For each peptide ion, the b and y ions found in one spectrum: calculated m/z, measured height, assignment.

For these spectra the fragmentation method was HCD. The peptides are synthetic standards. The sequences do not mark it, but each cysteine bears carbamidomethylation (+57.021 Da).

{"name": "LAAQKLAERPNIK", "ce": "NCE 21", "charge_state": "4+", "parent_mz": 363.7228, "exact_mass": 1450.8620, "msms": [[446.933, 100, "y12+++"], [423.254, 51, "y11+++"], [534.830, 13, "y9++"], [470.782, 9, "y8++"], [414.240, 8, "y7++"], [598.859, 7, "y10++"], [185.128, 5, "b2"], [471.293, 5, "y4"], [596.844, 3, "b11++"], [147.113, 2, "y1"], [399.575, 2, "y10+++"], [314.200, 1, "y5++"], [378.722, 1, "y6++"], [634.378, 1, "y11++"]]}

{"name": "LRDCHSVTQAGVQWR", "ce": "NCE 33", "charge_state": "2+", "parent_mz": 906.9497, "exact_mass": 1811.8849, "msms": [[175.119, 100, "y1"], [385.219, 50, "b3"], [1131.591, 50, "y10"], [1428.680, 50, "y12"], [613.291, 25, "b11++"], [726.854, 25, "b13++"], [945.490, 25, "y8"]]}

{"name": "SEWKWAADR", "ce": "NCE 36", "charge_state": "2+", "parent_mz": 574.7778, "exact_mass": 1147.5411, "msms": [[618.299, 100, "y5"], [746.394, 37, "y6"], [432.220, 33, "y4"], [175.119, 31, "y1"], [932.474, 15, "y7"], [217.082, 10, "b2"], [361.183, 8, "y3"], [373.701, 5, "y6++"], [466.741, 4, "y7++"], [403.161, 3, "b3"], [290.146, 2, "y2"], [717.336, 2, "b5"]]}

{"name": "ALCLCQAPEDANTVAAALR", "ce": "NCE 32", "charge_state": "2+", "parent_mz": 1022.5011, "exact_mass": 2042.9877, "msms": [[1227.633, 100, "y12"], [1298.670, 29, "y13"], [345.159, 28, "b3"], [886.510, 14, "y9"], [1586.759, 11, "y15"], [1426.729, 10, "y14"], [501.314, 9, "y5"], [458.243, 6, "b4"], [817.370, 6, "b7"], [359.240, 5, "y3"], [1001.537, 5, "y10"], [175.119, 4, "y1"], [430.277, 4, "y4"], [815.473, 4, "y8"], [185.128, 3, "b2"], [288.203, 3, "y2"], [600.383, 3, "y6"], [618.274, 3, "b5"], [701.430, 3, "y7"], [746.332, 3, "b6"], [1130.580, 3, "y11"], [1699.843, 3, "y16"], [614.320, 2, "y12++"]]}

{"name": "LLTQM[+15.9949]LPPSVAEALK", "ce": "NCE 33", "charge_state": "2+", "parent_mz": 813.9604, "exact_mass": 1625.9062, "msms": [[911.520, 100, "y9"], [814.467, 17, "y8"], [227.175, 12, "b2"], [1024.604, 12, "y10"], [531.314, 8, "y5"], [456.263, 7, "y9++"], [603.317, 6, "b5"], [717.414, 5, "y7"], [1171.639, 5, "y11"], [147.113, 4, "y1"], [331.234, 4, "y3"], [460.277, 4, "y4"], [260.197, 3, "y2"], [328.223, 3, "b3"], [630.382, 3, "y6"], [716.401, 1, "b6"]]}

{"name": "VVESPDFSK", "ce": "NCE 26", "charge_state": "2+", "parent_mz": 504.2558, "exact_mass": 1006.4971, "msms": [[809.368, 100, "y7"], [199.144, 36, "b2"], [680.325, 26, "y6"], [593.293, 17, "y5"], [908.436, 13, "y8"], [381.213, 5, "y3"], [328.187, 4, "b3"], [297.150, 3, "y5++"], [454.722, 3, "y8++"], [234.145, 2, "y2"], [496.240, 1, "y4"]]}